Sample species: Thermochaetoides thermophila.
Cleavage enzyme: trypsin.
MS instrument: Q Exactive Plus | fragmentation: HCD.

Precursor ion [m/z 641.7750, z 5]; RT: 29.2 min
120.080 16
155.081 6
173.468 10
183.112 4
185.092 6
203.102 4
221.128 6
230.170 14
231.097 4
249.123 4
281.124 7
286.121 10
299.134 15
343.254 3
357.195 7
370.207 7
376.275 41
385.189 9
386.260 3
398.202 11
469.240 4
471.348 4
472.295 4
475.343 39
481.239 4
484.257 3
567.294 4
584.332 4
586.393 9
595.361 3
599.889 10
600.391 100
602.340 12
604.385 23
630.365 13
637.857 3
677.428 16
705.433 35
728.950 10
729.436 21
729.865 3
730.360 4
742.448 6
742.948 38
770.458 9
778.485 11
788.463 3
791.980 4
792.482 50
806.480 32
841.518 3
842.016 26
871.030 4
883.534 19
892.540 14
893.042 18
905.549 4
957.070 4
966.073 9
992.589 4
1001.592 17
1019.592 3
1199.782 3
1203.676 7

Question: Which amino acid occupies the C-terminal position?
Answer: Lysine (K).

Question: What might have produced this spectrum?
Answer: [+229.1629]-IETGVLK[+229.1629]PGMVVTFAPSNVTTEVK[+229.1629]
Conf.: 99%
Not ruled out: none

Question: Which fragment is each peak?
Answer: 376.28 [y1]; 475.34 [y2]; 604.39 [y3]; 705.43 [y4]; 806.48 [y5]; 905.55 [y6]; 1019.59 [y7]; 1203.68 [y9]; 602.34 [y9^2+]; 637.86 [y10^2+]; 343.25 [b1]; 472.30 [b2]; 630.37 [b4]; 729.44 [b5]; 1199.78 [b7]; 600.39 [b7^2+]; 677.43 [b9^2+]; 742.95 [b10^2+]; 792.48 [b11^2+]; 842.02 [b12^2+]; 892.54 [b13^2+]; 966.07 [b14^2+]; 1001.59 [b15^2+]; 883.53 [b13-18^2+]; 957.07 [b14-18^2+]; 992.59 [b15-18^2+]; 155.08 [internal PG]; 185.09 [internal PS]; 203.10 [internal TT]; 221.13 [internal TF-28]; 231.10 [internal ET]; 249.12 [internal TF]; 281.12 [internal PSN-18]; 286.12 [internal PGM]; 299.13 [internal PSN]; 385.19 [internal PGMV]; 398.20 [internal PSNV]; 471.35 [internal LK[+229.1629]]; 484.26 [internal PGMVV]; 120.08 [imm F]; 230.17 [intact tag]; 893.04 [b13^2+ M+1]

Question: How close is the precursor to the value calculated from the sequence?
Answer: m/z (calc) = 641.7762; error = -1.9 ppm.